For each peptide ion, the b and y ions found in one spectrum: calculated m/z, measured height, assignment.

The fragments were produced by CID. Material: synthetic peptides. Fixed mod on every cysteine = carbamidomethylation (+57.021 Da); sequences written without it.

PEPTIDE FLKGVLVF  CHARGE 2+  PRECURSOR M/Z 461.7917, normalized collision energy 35
757.497 <100.0%> (b7)
166.086 <69.0%> (y1)
379.252 <52.0%> (b7^2)
658.429 <39.0%> (b6)
378.239 <36.0%> (y3)
265.155 <27.0%> (y2)
662.424 <17.0%> (y6)
261.160 <10.0%> (b2)
389.255 <9.0%> (b3)
388.257 <7.0%> (y7^2)
545.345 <7.0%> (b5)
446.276 <6.0%> (b4)
329.718 <4.0%> (b6^2)
331.715 <2.0%> (y6^2)
534.329 <2.0%> (y5)
775.508 <2.0%> (y7)

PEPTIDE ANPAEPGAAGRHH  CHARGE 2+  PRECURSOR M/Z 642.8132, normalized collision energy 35
802.407 <100.0%> (y8)
550.273 <93.0%> (y11^2)
466.228 <17.0%> (y9^2)
483.220 <16.0%> (b5)
1129.550 <10.0%> (b12)
931.449 <7.0%> (y9)
354.177 <4.0%> (b4)
401.707 <4.0%> (y8^2)
506.258 <4.0%> (y4)
577.295 <4.0%> (y5)
565.279 <3.0%> (b12^2)
708.331 <3.0%> (b8)
705.354 <2.0%> (y7)
779.368 <2.0%> (b9)
992.491 <2.0%> (b11)
1002.486 <2.0%> (y10)
1099.539 <2.0%> (y11)
283.140 <1.0%> (b3)
449.237 <1.0%> (y3)

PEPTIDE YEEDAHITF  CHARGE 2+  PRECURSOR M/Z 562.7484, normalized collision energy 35
832.384 <100.0%> (y7)
480.209 <62.0%> (b8^2)
293.113 <56.0%> (b2)
959.411 <38.0%> (b8)
858.363 <32.0%> (b7)
703.341 <19.0%> (y6)
267.134 <17.0%> (y2)
588.314 <13.0%> (y5)
537.183 <12.0%> (b4)
517.277 <11.0%> (y4)
745.279 <11.0%> (b6)
961.426 <11.0%> (y8)
166.086 <9.0%> (y1)
294.661 <9.0%> (y5^2)
422.156 <8.0%> (b3)
416.695 <6.0%> (y7^2)
481.217 <6.0%> (y8^2)
380.218 <4.0%> (y3)
429.685 <4.0%> (b7^2)
259.142 <3.0%> (y4^2)
608.220 <3.0%> (b5)
352.174 <2.0%> (y6^2)
373.143 <2.0%> (b6^2)

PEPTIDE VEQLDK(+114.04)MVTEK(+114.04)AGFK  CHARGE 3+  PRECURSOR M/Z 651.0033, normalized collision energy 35
861.946 <100.0%> (y13^2)
797.917 <38.0%> (y12^2)
741.375 <33.0%> (y11^2)
894.468 <32.0%> (y7)
800.904 <25.0%> (b12^2)
926.467 <20.0%> (y14^2)
793.420 <16.0%> (y6)
902.949 <15.0%> (b14^2)
357.177 <14.0%> (b3)
562.792 <13.0%> (y9^2)
229.118 <12.0%> (b2)
993.536 <12.0%> (y8)
422.240 <11.0%> (y4)
664.378 <11.0%> (y5)
683.861 <11.0%> (y10^2)
447.738 <10.0%> (y7^2)
585.288 <10.0%> (b5)
958.466 <9.0%> (b7)
1057.535 <9.0%> (b8)
765.385 <8.0%> (b11^2)
497.272 <7.0%> (y8^2)
351.203 <6.0%> (y3)
470.261 <6.0%> (b4)
529.271 <6.0%> (b8^2)
579.795 <5.0%> (b9^2)
827.426 <5.0%> (b6)
829.414 <5.0%> (b13^2)
294.181 <3.0%> (y2)
397.214 <3.0%> (y6^2)
479.737 <2.0%> (b7^2)
644.316 <2.0%> (b10^2)
1124.577 <2.0%> (y9)
414.217 <1.0%> (b6^2)

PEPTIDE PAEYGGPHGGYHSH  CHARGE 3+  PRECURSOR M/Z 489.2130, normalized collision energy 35
684.789 <100.0%> (y13^2)
649.271 <58.0%> (y12^2)
655.781 <47.0%> (b13^2)
584.750 <27.0%> (y11^2)
612.265 <27.0%> (b12^2)
657.274 <24.0%> (y6)
405.182 <16.0%> (b8^2)
169.097 <13.0%> (b2)
156.077 <11.0%> (y1)
503.218 <11.0%> (y10^2)
298.140 <10.0%> (b3)
243.109 <8.0%> (y2)
474.707 <7.0%> (y9^2)
461.203 <6.0%> (b4)
433.693 <5.0%> (b9^2)
446.196 <5.0%> (y8^2)
462.204 <4.0%> (b10^2)
600.253 <4.0%> (y5)
397.670 <2.0%> (y7^2)
518.225 <2.0%> (b5)
543.231 <2.0%> (y4)
794.333 <2.0%> (y7)
809.358 <2.0%> (b8)
329.141 <1.0%> (y6^2)
380.168 <1.0%> (y3)
672.299 <1.0%> (b7)
891.386 <1.0%> (y8)
1086.464 <1.0%> (b11)

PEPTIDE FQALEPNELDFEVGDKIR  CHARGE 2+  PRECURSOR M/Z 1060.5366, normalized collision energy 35
1531.775 <100.0%> (y13)
1532.727 <62.0%> (b13)
963.526 <41.0%> (y8)
1042.520 <23.0%> (b9)
922.973 <20.0%> (y16^2)
1157.547 <13.0%> (b10)
1660.818 <13.0%> (y14)
1078.553 <12.0%> (y9)
1191.637 <11.0%> (y10)
887.455 <10.0%> (y15^2)
687.415 <9.0%> (y6)
416.298 <8.0%> (y3)
589.298 <8.0%> (b5)
830.912 <8.0%> (y14^2)
588.346 <7.0%> (y5)
816.457 <6.0%> (y7)
347.171 <4.0%> (b3)
1320.679 <4.0%> (y11)
929.436 <3.0%> (b8)
987.002 <3.0%> (y17^2)
1434.722 <3.0%> (y12)
1704.775 <3.0%> (b15)
1773.902 <3.0%> (y15)
1945.954 <3.0%> (b17)
460.255 <2.0%> (b4)
1304.616 <2.0%> (b11)
1433.658 <2.0%> (b12)
1844.939 <2.0%> (y16)
717.865 <1.0%> (y12^2)
800.394 <1.0%> (b7)
973.481 <1.0%> (b17^2)